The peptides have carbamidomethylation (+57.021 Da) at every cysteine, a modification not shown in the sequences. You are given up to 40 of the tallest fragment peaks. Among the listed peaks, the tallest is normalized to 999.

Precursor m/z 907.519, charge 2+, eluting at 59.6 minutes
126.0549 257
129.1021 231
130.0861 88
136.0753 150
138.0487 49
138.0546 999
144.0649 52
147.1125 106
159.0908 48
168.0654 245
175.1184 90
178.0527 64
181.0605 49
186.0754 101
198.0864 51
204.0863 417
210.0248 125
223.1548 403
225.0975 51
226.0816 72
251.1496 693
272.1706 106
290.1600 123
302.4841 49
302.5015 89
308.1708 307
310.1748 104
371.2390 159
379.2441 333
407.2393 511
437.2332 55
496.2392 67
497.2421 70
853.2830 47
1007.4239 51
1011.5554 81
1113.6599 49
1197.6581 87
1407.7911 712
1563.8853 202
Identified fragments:
1407.7911 → y13
251.1496 → b2
407.2393 → b4
223.1548 → a2
379.2441 → a4
308.1708 → b3
1563.8853 → y15
371.2390 → y3
290.1600 → b3-H2O
272.1706 → y2
175.1184 → y1
1197.6581 → y11
1011.5554 → y9
Best match: HLGVPLSVGVQLQDVPR - confident
Chemical formula: C81H136N24O23; Measured neutral mass: 1813.023 Da; Specificity: one end was not made by the enzyme

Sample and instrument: Sample source (organism): Homo sapiens. Tendon biopsies from patients with acute Achilles tendon rupture taken during surgical repair were profiled by label-free proteomics to find proteins prognostic of good versus poor 1-year patient-reported and functional outcome. The candidate eEF2 was then studied by gene silencing in fibroblasts. Protein cleavage by trypsin. Fragmented using HCD.